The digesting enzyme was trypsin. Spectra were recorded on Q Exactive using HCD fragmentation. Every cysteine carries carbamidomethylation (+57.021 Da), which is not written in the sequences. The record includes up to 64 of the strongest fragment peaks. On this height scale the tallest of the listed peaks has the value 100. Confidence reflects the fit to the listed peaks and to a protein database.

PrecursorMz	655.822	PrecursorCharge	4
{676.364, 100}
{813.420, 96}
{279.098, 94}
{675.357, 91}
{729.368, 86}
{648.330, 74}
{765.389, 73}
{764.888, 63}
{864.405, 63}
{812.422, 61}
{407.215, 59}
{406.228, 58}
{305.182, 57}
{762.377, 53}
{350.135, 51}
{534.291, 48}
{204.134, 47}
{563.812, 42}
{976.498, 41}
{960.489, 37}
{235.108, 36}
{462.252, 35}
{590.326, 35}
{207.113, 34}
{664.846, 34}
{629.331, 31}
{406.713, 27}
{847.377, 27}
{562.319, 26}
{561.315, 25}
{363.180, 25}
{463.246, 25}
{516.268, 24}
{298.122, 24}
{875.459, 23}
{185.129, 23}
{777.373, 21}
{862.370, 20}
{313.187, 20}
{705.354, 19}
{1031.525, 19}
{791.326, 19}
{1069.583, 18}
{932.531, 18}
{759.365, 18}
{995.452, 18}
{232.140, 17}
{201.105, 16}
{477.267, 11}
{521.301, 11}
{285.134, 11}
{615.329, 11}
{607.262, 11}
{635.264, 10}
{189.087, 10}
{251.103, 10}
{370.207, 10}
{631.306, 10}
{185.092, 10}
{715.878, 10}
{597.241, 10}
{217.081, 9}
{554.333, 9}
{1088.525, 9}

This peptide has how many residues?
Number of residues: 25.

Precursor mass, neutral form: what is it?
A neutral mass of 2619.259 Da follows from (m/z − 1.00728) × 4.

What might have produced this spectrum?
ALQQLLHQHGMAEAPMSENGATTGK
Estimated confidence: 99%
Alternatives: none

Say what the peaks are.
185.129: b2, 189.087: internal-SE-28, 204.134: y2, 217.081: internal-SE, 305.182: y3, 313.187: b3, 370.207: internal-LQQ, 406.228: y4, 477.267: y5, 516.268: internal-LHQH, 534.291: y6, 554.333: b5, 563.812: b10^2, 629.331: b11^2, 631.306: y7-17, 648.330: y7, 664.846: b12^2, 729.368: b13^2, 759.365: y8-18, 764.888: b14^2, 765.389: b14^2 isotope, 777.373: y8, 813.420: b15^2, 847.377: y9-17, 864.405: y9, 932.531: b8, 995.452: y10, 1069.583: b9
Likely also present: YDAFHNVVMGR, charge 2, m/z 654.81; its peaks: 232.140: y2, 279.098: b2, 350.135: b3, 363.180: y3, 462.252: y4, 561.315: y5, 675.357: y6, 812.422: y7